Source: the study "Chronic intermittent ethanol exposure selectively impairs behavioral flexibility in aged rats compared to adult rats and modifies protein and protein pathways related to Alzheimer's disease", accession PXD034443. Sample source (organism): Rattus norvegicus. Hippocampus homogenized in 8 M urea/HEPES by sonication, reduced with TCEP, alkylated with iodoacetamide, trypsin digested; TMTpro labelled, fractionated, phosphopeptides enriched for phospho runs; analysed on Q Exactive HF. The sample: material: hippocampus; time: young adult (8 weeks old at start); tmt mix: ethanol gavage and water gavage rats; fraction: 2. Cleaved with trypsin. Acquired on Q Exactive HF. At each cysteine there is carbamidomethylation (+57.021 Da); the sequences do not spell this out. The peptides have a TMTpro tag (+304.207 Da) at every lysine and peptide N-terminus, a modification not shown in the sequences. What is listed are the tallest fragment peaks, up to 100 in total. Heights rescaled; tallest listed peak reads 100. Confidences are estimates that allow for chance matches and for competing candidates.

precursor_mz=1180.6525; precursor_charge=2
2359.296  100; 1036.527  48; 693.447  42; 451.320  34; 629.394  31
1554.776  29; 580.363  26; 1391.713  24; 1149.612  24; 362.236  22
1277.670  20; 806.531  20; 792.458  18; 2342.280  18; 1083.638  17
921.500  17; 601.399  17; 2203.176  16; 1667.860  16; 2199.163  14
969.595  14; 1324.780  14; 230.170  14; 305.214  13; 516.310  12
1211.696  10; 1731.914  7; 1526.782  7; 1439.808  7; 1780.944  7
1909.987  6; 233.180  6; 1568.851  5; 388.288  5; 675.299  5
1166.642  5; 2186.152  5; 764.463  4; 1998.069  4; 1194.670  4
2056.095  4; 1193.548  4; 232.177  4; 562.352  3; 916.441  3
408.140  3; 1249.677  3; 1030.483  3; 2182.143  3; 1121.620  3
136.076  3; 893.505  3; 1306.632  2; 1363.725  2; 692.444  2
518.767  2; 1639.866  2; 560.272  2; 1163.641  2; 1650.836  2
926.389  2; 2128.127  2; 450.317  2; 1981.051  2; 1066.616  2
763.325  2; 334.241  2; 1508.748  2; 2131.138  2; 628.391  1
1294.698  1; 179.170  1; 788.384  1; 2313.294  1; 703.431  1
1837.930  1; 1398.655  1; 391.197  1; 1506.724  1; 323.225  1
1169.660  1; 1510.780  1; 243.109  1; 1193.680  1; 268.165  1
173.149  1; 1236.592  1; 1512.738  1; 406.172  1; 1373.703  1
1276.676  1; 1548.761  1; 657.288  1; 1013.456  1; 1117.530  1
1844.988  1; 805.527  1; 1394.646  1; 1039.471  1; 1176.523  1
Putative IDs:
- GPGIYEDLQNYILEK (confidence 0.99)
Elemental formula: C96[13C]14H172N20[15N]4O32 | Backbone bonds with an ion: 13 of 14 | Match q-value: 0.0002 | From protein: Thioredoxin-related transmembrane protein 4 (Tmx4, G3V912) | Measured neutral mass: 2359.290 Da
Fragment matches:
mz,ion
136.076,imm. Y
243.109,QN internal
268.165,PGI internal
305.214,cleaved tag
334.241,a1
362.236,b1
391.197,NYI internal
406.172,QNY internal
408.140,YED internal
451.320,y1
516.310,b3
560.272,PGIYE internal
562.352,y2-18
580.363,y2
601.399,a4
629.394,b4
675.299,PGIYED internal
693.447,y3
764.463,a5
792.458,b5
806.531,y4
893.505,a6
921.500,b6
969.595,y5
1036.527,b7
1066.616,y6-17
1083.638,y6
1121.620,a8
1149.612,b8
1193.680,y7-18
1194.670,y7-17
1211.696,y7
1249.677,a9
1277.670,b9
1324.780,y8
1363.725,a10
1373.703,b10-18
1391.713,b10
1439.808,y9
1526.782,a11
1554.776,b11
1568.851,y10
1639.866,a12
1650.836,b12-17
1667.860,b12
1731.914,y11
1780.944,b13
1844.988,y12
1909.987,b14
1981.051,y14-18